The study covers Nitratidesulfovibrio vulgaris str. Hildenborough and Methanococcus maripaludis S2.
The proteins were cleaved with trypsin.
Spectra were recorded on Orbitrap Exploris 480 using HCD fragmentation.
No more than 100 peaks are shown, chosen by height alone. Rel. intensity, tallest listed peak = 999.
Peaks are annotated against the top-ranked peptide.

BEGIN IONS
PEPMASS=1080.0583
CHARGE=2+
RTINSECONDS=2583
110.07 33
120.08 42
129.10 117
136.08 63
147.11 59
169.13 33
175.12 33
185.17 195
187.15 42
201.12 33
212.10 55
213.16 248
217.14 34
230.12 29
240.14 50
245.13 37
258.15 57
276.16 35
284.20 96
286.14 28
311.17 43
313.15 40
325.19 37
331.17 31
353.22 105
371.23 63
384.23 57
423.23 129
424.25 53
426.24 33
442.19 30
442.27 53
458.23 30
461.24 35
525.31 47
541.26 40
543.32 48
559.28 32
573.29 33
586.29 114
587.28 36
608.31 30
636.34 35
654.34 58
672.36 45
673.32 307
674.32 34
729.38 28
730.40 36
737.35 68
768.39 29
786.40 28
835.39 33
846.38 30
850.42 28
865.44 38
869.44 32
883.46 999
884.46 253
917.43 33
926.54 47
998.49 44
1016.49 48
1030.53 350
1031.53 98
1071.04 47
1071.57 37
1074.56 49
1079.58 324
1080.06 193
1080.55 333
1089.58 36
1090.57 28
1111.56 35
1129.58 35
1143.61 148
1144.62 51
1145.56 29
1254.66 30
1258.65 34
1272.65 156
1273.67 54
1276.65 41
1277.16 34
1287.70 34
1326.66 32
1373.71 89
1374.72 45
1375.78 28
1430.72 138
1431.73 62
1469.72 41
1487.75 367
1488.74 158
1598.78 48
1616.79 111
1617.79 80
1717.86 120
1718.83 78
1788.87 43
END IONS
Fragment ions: 147.11 is y1 +K; 276.16 is y2 +E; 423.23 is y3 +F; 586.29 is y4 +Y; 673.32 is y5 +S; 883.46 is y7 +PI; 1030.53 is y8 +F; 1143.61 is y9 +L; 1272.65 is y10 +E; 1430.72 is y12 +GT; 1487.75 is y13 +G; 1616.79 is y14 +E; 1788.87 is y16 +AT; 213.16 is b2 +LV; 284.20 is b3 +A; 371.23 is b4 +S; 442.27 is b5 +A; 543.32 is b6 +T; 672.36 is b7 +E; 729.38 is b8 +G; 786.40 is b9 +G; 1016.49 is b11 +TE; 1129.58 is b12 +L; 1276.65 is b13 +F; 1373.71 is b14 +P; 129.10 is y1-H2O; 258.15 is y2-H2O; 865.44 is y7-H2O; 1598.78 is y14-H2O; 850.42 is y15-H2O++; 353.22 is b4-H2O; 424.25 is b5-H2O; 525.31 is b6-H2O; 654.34 is b7-H2O; 768.39 is b9-H2O; 869.44 is b10-H2O; 998.49 is b11-H2O; 1111.56 is b12-H2O; 185.17 is a2; 1071.04 is precursor-H2O++; 201.12 is internal IS; 212.10 is internal ASA-H2O; 230.12 is internal ASA; 461.24 is internal PISY; 608.31 is internal PISYF; 737.35 is internal PISYFE; 120.08 is Imm-F; 136.08 is Imm-Y; 674.32 is y5 isotope; 884.46 is y7 isotope; 1031.53 is y8 isotope; 1144.62 is y9 isotope; 1374.72 is b14 isotope; 1431.73 is y12 isotope; 1488.74 is y13 isotope; 1617.79 is y14 isotope
Matches:
1. LVASATEGGTELFPISYFEK - near certain, 99%
Chemical formula: C100H151N21O32 | Backbone bonds with an ion: 18 of 19 | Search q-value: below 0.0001